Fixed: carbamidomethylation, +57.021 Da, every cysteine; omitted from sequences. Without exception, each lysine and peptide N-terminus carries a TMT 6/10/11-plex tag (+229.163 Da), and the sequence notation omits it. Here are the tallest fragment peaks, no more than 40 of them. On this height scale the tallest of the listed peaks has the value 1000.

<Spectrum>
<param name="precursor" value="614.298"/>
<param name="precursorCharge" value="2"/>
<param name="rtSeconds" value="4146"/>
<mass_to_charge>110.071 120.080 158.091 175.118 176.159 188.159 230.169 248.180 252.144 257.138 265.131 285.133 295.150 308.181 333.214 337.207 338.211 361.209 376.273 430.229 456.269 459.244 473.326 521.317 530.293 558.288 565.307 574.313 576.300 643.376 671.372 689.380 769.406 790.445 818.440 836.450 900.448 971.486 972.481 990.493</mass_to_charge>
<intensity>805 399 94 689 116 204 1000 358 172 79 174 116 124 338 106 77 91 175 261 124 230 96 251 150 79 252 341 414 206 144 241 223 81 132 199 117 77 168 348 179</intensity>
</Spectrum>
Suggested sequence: MS(+79.97)QLFHR, 0.99
Mods: phosphorylation on S2
Chemical formula: C48[13C]4H84N14[15N]O15PS
Monoisotopic mass: 1226.5834 Da
Bonds covered: 3 of 6
Protein match: E3 ubiquitin-protein ligase TRIP12 (TRIP12, Q14669)
Residues: 423-429
Organism: Homo sapiens
Neutral mass: 1226.581 Da
Order not shown by the fragments: S2-L4, F5-H6
Marked peaks: {"175.118": "y1+ +R", "459.244": "y3+ +FH", "361.209": "b1+ +M", "158.091": "y1-NH3+", "295.150": "y2-NH3+", "769.406": "y6-H3PO4+", "430.229": "b2-H3PO4+", "558.288": "b3-H3PO4+", "671.372": "b4-H3PO4+", "818.440": "b5-H3PO4+", "333.214": "a1+", "565.307": "prec-H3PO4++", "110.071": "immonium H", "120.080": "immonium F", "230.169": "whole tag"}

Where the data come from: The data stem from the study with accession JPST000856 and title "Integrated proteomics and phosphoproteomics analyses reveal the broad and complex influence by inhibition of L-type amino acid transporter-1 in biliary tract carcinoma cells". The sample was prepared from Homo sapiens. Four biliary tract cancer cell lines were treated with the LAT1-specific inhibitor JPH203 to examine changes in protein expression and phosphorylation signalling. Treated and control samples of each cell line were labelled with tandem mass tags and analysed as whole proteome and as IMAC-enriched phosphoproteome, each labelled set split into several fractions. Sample conditions: strain: KKU-213; material: biliary tract cancer cells; extract: IMAC phosphopeptide enrichment. The proteins were cleaved with trypsin. Acquisition was done on Q Exactive.